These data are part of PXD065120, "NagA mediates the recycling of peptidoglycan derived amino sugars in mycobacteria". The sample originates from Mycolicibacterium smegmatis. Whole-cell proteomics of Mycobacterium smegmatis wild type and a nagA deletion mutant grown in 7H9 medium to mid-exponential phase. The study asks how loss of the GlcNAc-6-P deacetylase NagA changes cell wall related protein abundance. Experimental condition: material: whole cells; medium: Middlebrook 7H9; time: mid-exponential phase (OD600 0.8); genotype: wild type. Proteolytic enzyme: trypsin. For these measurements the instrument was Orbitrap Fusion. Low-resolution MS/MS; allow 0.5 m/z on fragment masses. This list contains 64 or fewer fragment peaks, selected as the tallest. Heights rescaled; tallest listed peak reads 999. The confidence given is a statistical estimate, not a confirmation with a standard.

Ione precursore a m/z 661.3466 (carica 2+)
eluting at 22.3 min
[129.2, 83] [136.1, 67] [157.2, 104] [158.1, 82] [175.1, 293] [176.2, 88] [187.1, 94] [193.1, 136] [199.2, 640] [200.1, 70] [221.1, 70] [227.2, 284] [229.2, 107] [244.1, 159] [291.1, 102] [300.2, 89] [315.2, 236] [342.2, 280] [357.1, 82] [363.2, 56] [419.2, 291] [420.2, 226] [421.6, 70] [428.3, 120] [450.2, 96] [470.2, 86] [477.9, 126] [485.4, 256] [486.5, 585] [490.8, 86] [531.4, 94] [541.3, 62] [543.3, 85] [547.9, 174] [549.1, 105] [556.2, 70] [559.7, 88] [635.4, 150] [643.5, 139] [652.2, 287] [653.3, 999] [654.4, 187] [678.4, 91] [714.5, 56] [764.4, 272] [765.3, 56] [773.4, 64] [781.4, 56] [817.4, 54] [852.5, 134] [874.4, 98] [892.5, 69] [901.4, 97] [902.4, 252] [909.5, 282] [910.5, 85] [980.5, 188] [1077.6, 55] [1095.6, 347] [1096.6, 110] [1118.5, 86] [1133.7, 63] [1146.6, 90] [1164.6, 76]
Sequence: LLDAGAQPAGHGSK, 0.99
Chemical formula: C56H92N18O19 | Precursor error: +0.0 ppm | Intensity explained: 47% | Backbone bonds with an ion: 9 of 13 | Species: Mycolicibacterium smegmatis | Order not fixed by the main ion series: A9-G10, G12-K14
Fragment ions: y_3 (291.1) | y_4 (428.3) | y_6 (556.2) | y_7 (653.3) | y_8 (781.4) | y_9 (852.5) | y_10 (909.5) | y_11 (980.5) | y_11^2 (490.8) | y_12 (1095.6) | b_2 (227.2) | b_3 (342.2) | b_5 (470.2) | b_6 (541.3) | y_1-H2O (129.2) | y_7-H2O (635.4) | y_8-NH3 (764.4) | y_10-NH3 (892.5) | y_12-H2O (1077.6) | a_2 (199.2) | y_7 M+1 (654.4) | y_8-NH3 M+1 (765.3) | y_10 M+1 (910.5) | y_12 M+1 (1096.6)